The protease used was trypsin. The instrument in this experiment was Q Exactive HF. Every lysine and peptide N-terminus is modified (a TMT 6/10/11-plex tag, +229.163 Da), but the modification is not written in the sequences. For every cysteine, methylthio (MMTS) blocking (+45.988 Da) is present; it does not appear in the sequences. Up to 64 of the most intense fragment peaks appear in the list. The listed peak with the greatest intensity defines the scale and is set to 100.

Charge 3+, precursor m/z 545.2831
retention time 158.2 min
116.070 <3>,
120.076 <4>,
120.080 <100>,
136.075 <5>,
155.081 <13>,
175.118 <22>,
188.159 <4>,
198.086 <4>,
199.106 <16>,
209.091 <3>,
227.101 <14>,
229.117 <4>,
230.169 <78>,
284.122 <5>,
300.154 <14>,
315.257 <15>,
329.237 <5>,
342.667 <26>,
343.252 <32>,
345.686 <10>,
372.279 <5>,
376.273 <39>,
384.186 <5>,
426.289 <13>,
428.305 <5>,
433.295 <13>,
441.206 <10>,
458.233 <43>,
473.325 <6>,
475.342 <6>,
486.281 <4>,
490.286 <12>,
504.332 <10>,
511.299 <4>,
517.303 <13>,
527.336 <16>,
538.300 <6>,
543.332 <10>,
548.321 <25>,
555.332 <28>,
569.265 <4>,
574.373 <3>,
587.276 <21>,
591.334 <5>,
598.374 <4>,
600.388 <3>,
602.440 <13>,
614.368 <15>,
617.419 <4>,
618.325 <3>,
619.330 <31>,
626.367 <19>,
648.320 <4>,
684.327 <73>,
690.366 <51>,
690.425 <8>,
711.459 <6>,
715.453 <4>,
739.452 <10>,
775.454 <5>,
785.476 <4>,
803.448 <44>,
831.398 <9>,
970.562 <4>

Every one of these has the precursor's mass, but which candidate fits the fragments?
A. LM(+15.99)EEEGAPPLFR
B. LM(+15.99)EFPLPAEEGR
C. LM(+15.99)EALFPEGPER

Answer: C (LM(+15.99)EALFPEGPER). Matched b and y ions per candidate: 4 for A, 4 for B and 11 for C.

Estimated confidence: near certain, 99%
What each peak is: {"imm(F)": 120.080, "int GP": 155.081, "y1": 175.118, "int PE-CO": 199.106, "int PE-H2O": 209.091, "int PE": 227.101, "intact tag": 230.169, "int PEG": 284.122, "a1": 315.257, "y6^2+": 342.667, "b1": 343.252, "y3-NH3": 384.186, "b2-CH4SO": 426.289, "y4-NH3": 441.206, "y4": 458.233, "b2": 490.286, "b3-CH4SO": 555.332, "y5-H2O": 569.265, "y5": 587.276, "a3": 591.334, "b3": 619.330, "b4-CH4SO": 626.367, "y6": 684.327, "b4": 690.366, "b5-CH4SO": 739.452, "a5": 775.454, "b5": 803.448, "y7": 831.398}